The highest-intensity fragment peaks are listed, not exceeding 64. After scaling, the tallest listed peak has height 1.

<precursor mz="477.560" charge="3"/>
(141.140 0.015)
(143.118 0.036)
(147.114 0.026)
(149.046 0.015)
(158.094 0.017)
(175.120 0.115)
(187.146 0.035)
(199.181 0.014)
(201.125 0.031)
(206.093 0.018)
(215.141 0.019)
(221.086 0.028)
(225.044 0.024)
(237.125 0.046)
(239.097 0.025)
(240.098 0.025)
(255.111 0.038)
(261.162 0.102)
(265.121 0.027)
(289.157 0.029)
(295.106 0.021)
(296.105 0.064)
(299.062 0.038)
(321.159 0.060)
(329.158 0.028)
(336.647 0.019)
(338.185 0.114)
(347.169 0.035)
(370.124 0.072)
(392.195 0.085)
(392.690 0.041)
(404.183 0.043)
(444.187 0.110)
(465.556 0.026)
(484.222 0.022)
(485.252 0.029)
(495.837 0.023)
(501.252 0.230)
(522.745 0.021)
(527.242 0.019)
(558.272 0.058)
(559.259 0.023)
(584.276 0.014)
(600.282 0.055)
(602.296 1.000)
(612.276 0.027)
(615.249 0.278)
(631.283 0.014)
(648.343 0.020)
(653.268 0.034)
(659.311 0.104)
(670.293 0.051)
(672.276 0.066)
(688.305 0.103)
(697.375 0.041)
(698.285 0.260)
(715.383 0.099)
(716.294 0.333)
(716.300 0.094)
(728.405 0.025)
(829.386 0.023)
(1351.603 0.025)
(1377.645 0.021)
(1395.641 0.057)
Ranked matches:
1) (+57.02)-DRDGNTLTYYR, probability 0.70
Neutral mass: 1429.658 Da
Peak labels:
y4 602.296
b6 716.294
b5 615.249
b6-H2O 698.285
y3 501.252
y1 175.120
y2 338.185
b3 444.187
a6 688.305
y5 715.383
y2-NH3 321.159
TY-CO internal 237.125
y5-H2O 697.375
TL-CO internal 187.146
y8-H2O^2 485.252
b2 329.158
TY internal 265.121
b7 829.386
y3-NH3 484.222
TL internal 215.141
y1-NH3 158.094

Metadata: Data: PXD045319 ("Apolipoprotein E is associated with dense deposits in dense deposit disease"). Sampled organism(s): Homo sapiens. Experimental condition: material: laser-microdissected glomeruli (FFPE kidney biopsy); clinical group: dense deposit disease. Protein digestion was performed with trypsin.